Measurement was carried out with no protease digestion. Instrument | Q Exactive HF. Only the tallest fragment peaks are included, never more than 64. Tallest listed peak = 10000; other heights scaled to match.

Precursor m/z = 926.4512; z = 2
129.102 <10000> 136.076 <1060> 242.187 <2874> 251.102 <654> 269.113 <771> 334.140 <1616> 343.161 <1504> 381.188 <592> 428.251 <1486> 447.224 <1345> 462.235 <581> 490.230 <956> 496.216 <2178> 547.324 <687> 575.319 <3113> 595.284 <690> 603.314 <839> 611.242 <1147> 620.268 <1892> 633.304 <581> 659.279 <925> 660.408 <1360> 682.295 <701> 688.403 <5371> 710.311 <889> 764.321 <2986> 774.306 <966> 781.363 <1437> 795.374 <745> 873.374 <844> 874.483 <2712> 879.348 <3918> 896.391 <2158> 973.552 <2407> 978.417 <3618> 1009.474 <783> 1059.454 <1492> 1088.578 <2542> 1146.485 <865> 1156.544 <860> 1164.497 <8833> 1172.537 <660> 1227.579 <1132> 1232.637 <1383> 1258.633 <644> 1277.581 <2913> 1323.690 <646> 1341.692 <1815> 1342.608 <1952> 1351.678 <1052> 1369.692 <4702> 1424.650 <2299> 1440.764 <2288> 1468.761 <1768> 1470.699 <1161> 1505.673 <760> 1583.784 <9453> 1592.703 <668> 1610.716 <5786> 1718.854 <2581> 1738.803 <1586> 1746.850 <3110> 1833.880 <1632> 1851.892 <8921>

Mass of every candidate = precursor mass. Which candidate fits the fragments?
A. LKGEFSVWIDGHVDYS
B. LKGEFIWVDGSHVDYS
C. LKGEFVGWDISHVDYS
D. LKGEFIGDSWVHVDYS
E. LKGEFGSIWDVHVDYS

Choose B, LKGEFIWVDGSHVDYS.

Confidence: firm
What each peak is:
* 136.08 = immonium Y
* 242.19 = b2
* 251.10 = y2-H2O
* 269.11 = y2
* 334.14 = int. GEF
* 381.19 = int. GSHV
* 428.25 = b4
* 447.22 = int. GEFI
* 462.24 = int. KGEF
* 547.32 = a5
* 575.32 = b5
* 620.27 = y5
* 660.41 = a6
* 688.40 = b6
* 764.32 = y7
* 874.48 = b7
* 879.35 = y8
* 973.55 = b8
* 978.42 = y9
* 1088.58 = b9
* 1146.49 = y10-H2O
* 1164.50 = y10
* 1232.64 = b11
* 1277.58 = y11
* 1341.69 = a12
* 1351.68 = b12-H2O
* 1369.69 = b12
* 1424.65 = y12
* 1440.76 = a13
* 1468.76 = b13
* 1583.78 = b14
* 1592.70 = y14-H2O
* 1610.72 = y14
* 1718.85 = a15
* 1738.80 = y15
* 1746.85 = b15
* 1851.89 = prec